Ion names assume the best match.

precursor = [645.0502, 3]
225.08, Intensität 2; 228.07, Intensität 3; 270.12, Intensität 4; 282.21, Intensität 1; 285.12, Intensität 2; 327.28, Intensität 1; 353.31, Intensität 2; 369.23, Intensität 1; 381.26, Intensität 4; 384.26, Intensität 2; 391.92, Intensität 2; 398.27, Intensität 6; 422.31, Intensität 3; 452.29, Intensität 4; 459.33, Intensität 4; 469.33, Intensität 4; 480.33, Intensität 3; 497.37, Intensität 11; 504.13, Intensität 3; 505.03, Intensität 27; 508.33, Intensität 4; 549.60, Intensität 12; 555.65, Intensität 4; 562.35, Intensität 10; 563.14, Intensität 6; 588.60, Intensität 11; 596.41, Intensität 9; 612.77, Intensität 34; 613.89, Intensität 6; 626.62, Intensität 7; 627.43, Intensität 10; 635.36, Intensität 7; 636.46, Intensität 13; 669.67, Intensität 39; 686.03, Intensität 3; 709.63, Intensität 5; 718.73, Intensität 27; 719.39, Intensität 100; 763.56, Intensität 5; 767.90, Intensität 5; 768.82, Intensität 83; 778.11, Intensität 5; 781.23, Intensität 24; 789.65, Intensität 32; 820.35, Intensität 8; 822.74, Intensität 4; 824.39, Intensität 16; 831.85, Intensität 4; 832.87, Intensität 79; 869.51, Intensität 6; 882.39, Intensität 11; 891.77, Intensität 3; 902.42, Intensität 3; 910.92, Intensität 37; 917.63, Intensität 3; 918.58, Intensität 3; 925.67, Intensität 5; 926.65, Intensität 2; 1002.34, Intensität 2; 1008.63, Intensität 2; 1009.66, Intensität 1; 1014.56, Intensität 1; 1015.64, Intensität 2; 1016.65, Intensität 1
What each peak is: 719.39 = y12^2, 768.82 = y13^2, 832.87 = y14^2, 669.67 = y11^2, 910.92 = y16^2, 612.77 = y10^2, 505.03 = y8^2, 549.60 = y14-H2O^3, 497.37 = b5, 588.60 = y15^3, 882.39 = y15^2, 562.35 = y9^2, 596.41 = b6, 820.35 = b15^2, 398.27 = b4, 925.67 = b9, 709.63 = b7, 270.12 = b3, 381.26 = b4-NH3, 480.33 = b5-NH3, 422.31 = y3, 926.65 = b9 13C, 1008.63 = y8, 1009.66 = y8 13C
Candidate: LGVQVVITDPEK(+4)LDQIR(+6) [99%]
Calculated mass: 1932.1289 Da
Share of listed intensity explained: 68%
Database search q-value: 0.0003
Protein match: T-complex protein 1 subunit alpha (TCP1, P17987)
Position in protein: 248-264
Species: Homo sapiens

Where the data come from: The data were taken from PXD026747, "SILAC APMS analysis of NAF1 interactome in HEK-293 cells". The sample was prepared from Homo sapiens. Sample details: strain: Flp-In T-REx 293; material: cells; time: 3 h induction. The protease used was trypsin. The instrument used was LTQ Orbitrap Elite. Fragment tolerance: 0.5 m/z.